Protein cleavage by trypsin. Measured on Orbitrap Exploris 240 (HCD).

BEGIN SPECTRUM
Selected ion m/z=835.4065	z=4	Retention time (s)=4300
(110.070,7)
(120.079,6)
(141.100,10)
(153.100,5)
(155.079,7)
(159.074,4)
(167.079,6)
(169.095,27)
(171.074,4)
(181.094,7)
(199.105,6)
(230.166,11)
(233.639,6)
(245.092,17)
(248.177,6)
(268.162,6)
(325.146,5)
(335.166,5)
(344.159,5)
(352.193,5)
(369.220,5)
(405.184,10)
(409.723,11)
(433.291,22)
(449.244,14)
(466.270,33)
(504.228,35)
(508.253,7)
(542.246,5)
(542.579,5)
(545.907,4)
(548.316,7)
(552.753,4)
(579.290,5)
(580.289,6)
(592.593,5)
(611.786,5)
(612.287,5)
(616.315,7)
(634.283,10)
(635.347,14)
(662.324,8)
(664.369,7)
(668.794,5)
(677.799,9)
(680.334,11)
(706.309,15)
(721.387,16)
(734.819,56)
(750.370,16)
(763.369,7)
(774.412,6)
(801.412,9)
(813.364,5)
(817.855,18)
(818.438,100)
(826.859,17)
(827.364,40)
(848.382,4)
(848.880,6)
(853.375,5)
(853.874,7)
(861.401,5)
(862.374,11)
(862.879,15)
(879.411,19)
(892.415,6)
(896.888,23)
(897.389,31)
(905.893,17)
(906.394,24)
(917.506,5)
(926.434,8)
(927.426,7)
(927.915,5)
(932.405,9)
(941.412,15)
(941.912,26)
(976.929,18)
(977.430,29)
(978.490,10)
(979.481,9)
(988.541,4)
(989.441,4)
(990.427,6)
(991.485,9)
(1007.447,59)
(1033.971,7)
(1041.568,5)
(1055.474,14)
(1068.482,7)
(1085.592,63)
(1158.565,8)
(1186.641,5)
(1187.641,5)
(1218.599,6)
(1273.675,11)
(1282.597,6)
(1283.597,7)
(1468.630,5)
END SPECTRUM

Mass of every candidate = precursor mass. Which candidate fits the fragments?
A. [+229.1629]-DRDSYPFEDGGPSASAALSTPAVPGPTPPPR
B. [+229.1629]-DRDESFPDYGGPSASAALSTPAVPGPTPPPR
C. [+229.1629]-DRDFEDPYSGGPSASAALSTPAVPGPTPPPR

C ([+229.1629]-DRDFEDPYSGGPSASAALSTPAVPGPTPPPR).

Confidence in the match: high, 99%
Peak annotations:
| m/z | ion |
|---|---|
| 818.438 | y8 |
| 1085.592 | y11 |
| 1007.447 | b6 |
| 734.819 | b11²⁺ |
| 504.228 | b6²⁺ |
| 466.270 | y4 |
| 897.389 | b15-H2O²⁺ M+1 |
| 977.430 | b17²⁺ M+1 |
| 169.095 | int PA |
| 941.912 | b16²⁺ M+1 |
| 906.394 | b15²⁺ M+1 |
| 896.888 | b15-H2O²⁺ |
| 976.929 | b17²⁺ |
| 817.855 | b13-H2O²⁺ |
| 826.859 | b13²⁺ |
| 905.893 | b15²⁺ |
| 721.387 | y7 |
| 706.309 | b10²⁺ |
| 941.412 | b16²⁺ |
| 862.879 | b14²⁺ M+1 |
| 449.244 | y4-NH3 |
| 862.374 | b14²⁺ |
| 230.166 | intact tag |
| 1273.675 | y13 |
| 409.723 | y8²⁺ |
| 634.283 | b8²⁺ |
| 141.100 | int PA-CO |
| 932.405 | b16-H2O²⁺ |
| 801.412 | y8-NH3 |
| 677.799 | b9²⁺ |
| 1068.482 | b19-NH3²⁺ |
| 181.094 | int TP-H2O |
| 853.874 | b14-H2O²⁺ M+1 |
| 155.079 | int GP |
| 616.315 | b3 |
| 664.369 | y6 |
| 233.639 | y4²⁺ |
| 199.105 | int TP |
| 892.415 | b5 |
| 120.079 | F immonium |
| 990.427 | b6-NH3 |
| 268.162 | int PAV |
| 668.794 | b9-H2O²⁺ |
| 352.193 | y3-NH3 |
| 1468.630 | b11 |
| 1187.641 | y12 M+1 |
| 1186.641 | y12 |
| 917.506 | y9 |
| 853.375 | b14-H2O²⁺ |
| 369.220 | y3 |
| 989.441 | b6-H2O |
| 988.541 | y10 |
| 159.074 | int SA |
| 552.753 | b7²⁺ |
Probably mixed in: [+229.1629]-YDATM[+15.9949]VEINPM[+15.9949]VEDSDGK[+229.1629] [z=3] - y2 433.291, b2 508.253, y3 548.316, b3 579.290, y4 635.347, b4 680.334, y5 750.370, b5 827.364, y6 879.411, b6 926.434, b7 1055.474, b9 1282.597